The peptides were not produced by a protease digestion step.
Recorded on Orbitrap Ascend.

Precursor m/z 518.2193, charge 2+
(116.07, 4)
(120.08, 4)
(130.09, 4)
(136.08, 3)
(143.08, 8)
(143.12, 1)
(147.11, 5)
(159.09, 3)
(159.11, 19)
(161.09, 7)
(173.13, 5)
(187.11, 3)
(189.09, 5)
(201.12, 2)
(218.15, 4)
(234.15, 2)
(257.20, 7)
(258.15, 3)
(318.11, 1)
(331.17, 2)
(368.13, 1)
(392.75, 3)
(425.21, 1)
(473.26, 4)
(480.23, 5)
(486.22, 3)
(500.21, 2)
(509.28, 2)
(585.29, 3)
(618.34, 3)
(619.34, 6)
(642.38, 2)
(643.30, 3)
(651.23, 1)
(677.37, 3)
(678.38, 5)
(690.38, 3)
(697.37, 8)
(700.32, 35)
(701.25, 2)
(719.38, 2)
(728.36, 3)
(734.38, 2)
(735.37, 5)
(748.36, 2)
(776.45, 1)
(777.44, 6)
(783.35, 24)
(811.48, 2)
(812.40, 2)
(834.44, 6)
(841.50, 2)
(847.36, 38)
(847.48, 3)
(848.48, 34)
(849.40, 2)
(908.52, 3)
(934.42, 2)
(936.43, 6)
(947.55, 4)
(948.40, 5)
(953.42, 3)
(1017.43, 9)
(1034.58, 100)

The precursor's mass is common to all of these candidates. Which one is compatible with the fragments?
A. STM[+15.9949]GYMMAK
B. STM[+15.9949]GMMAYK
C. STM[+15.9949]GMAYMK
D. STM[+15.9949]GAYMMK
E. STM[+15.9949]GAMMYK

A
Matched ions (b and y): 8 for A, 6 for B, 6 for C, 6 for D and 6 for E.

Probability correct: 99%
Ion assignments:
y1 147.11
y2 218.15
y4 480.23
y5 643.30
y6 700.32
y7 847.36
y8 948.40
b2 189.09
y1-NH3 130.09
y2-NH3 201.12
y7-CH4SO 783.35
b3-H2O 318.11
a2 161.09
precursor-CH4SO 2+ 486.22
internal M[+15.9949]GY 368.13
Y immonium 136.08